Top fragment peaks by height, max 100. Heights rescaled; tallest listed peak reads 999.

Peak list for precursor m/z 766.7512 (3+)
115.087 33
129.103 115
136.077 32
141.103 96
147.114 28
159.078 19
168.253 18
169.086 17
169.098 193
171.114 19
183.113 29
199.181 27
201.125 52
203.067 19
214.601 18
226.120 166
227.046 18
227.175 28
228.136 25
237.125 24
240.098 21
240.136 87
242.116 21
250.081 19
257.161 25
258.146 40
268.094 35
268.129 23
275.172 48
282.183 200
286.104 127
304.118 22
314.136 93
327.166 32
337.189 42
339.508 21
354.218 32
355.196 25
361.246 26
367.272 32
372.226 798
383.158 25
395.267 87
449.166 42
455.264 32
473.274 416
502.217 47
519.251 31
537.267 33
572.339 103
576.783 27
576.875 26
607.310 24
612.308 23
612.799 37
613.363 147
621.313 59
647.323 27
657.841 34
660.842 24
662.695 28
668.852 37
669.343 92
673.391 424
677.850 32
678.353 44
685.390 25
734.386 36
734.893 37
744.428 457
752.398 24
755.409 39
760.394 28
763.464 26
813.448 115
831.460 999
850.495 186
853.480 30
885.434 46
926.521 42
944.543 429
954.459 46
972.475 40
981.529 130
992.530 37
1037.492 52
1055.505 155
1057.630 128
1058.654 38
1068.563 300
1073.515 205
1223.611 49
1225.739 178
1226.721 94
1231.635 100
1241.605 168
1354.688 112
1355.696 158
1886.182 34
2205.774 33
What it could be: {"EKLNSPTDSTPALLSATVTPQK": 0.99}
Elemental formula: C99H168N26O36
Monoisotopic mass: 2297.2115 Da
Error: +8.8 ppm
Intensity explained: 76%
Backbone bonds with an ion: 14 of 21
Protein match: Regulator of cell cycle RGCC (RGCC, Q9H4X1)
Organism: Homo sapiens
Neutral mass: 2297.232 Da
Stretches of unproven order: E1-K2, L3-D8, P11-A12
Fragment assignments: y1-H2O at 129.103; internal-PA-CO at 141.103; y1 at 147.114; internal-SA at 159.078; internal-PA at 169.098; internal-LS-H2O at 183.113; internal-LL-CO at 199.181; internal-LS at 201.125; internal-DS at 203.067; internal-PQ at 226.120; internal-LL at 227.175; y4-H2O^2+ at 228.136; b2-H2O at 240.136; y2-H2O at 257.161; b2 at 258.146; y2 at 275.172; internal-PAL at 282.183; internal-TDS-H2O at 286.104; internal-TDS at 304.118; internal-PTD at 314.136; internal-TPQ at 327.166; y3-H2O at 354.218; y3-NH3 at 355.196; y3 at 372.226; internal-PALL at 395.267; y4-H2O at 455.264; y4 at 473.274; internal-PTDST at 502.217; b10^2+ at 537.267; y5 at 572.339; b11-H2O^2+ at 576.783; b12-NH3^2+ at 612.799; y12^2+ at 613.363; b12^2+ at 621.313; y6 at 673.391; b13^2+ at 677.850; b13^2+ isotope at 678.353; b14^2+ at 734.386; b14^2+ isotope at 734.893; y7 at 744.428; b7-H2O at 752.398; y8-H2O at 813.448; y8 at 831.460; b8 at 885.434; y9 at 944.543; b9-H2O at 954.459; b9 at 972.475; b10-H2O at 1055.505; y10 at 1057.630; b10 at 1073.515; b12 at 1241.605; b13 at 1354.688; b13 isotope at 1355.696

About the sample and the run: The origin of the sample is Homo sapiens. The technique used to fragment the peptides was HCD.